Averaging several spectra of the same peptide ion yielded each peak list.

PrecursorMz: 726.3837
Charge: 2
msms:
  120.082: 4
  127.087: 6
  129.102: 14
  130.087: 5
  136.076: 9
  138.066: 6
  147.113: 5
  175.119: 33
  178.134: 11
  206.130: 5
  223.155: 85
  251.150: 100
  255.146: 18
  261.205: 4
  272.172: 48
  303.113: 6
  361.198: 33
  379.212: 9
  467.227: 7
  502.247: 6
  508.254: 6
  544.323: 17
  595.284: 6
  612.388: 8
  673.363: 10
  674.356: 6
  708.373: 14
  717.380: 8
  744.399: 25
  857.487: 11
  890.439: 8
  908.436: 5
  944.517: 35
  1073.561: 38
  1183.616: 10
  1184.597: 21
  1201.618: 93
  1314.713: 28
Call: HLQESIAEQGALR, 0.99
PTMs: none; Elemental formula: C61H102N20O21; Theoretical neutral mass: 1450.7528 Da; Share of listed intensity explained: 78%; From protein: Succinate dehydrogenase flavoprotein subunit (sdhA, P0AC41); Organism: Escherichia coli
Assignments: 175.119: y_1, 223.155: a_2, 251.150: b_2, 361.198: b_3-H2O, 379.212: b_3, 508.254: b_4, 544.323: y_5, 595.284: b_5, 673.363: y_6, 674.356: y_6 isotope, 708.373: b_6, 717.380: precursor-H2O++, 744.399: y_7, 857.487: y_8, 890.439: b_8-H2O, 944.517: y_9, 1073.561: y_10, 1183.616: y_11-H2O, 1184.597: y_11-NH3, 1201.618: y_11, 1314.713: y_12

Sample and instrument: The sample was sourced from Escherichia coli. Fragmentation mode: HCD.